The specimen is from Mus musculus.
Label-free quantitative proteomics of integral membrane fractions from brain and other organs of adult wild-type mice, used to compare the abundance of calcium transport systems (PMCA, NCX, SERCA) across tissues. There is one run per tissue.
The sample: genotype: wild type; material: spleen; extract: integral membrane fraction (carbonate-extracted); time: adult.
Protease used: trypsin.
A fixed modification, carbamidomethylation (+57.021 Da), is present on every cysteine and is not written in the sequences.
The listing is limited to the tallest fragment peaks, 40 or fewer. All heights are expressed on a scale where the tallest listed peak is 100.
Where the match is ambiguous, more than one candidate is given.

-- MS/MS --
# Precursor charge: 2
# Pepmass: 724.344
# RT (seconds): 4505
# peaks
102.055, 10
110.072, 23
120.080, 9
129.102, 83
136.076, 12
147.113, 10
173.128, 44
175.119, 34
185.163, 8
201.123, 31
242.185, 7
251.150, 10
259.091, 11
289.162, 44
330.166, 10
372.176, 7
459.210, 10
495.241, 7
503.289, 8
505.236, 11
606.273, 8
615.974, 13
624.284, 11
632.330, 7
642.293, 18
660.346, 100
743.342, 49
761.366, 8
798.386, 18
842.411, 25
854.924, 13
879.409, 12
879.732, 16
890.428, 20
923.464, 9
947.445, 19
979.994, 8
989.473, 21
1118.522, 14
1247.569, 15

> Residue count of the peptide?
12 residues in total.

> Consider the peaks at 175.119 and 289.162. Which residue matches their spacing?
The separation is 114.043, consistent with asparagine (N) at residue mass 114.043.

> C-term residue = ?
R, that is, arginine.

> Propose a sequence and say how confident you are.
SLEEFVTHTDNR
Assignment confidence: secure
Lower-ranked matches: none

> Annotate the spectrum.
175.119 (y1) | 289.162 (y2) | 505.236 (y4) | 642.293 (y5) | 743.342 (y6) | 372.176 (y6^2+) | 842.411 (y7) | 989.473 (y8) | 495.241 (y8^2+) | 1118.522 (y9) | 1247.569 (y10) | 624.284 (y10^2+) | 201.123 (b2) | 330.166 (b3) | 459.210 (b4) | 606.273 (b5) | 173.128 (a2) | 259.091 (internal EE) | 102.055 (imm. E) | 110.072 (imm. H) | 120.080 (imm. F)

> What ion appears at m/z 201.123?
Assignment for m/z 201.123: b2, i.e. the first 2 residues (SL), charge 1+.

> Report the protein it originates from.
GTPase IMAP family member 3 (Gimap3, Q99MI6), residues 155 to 166; number of other genes with the same peptide: 1.

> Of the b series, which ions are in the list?
b2, b3, b4 and b5.

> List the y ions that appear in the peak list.
y1, y2, y4, y5, y6, y7, y8, y9 and y10.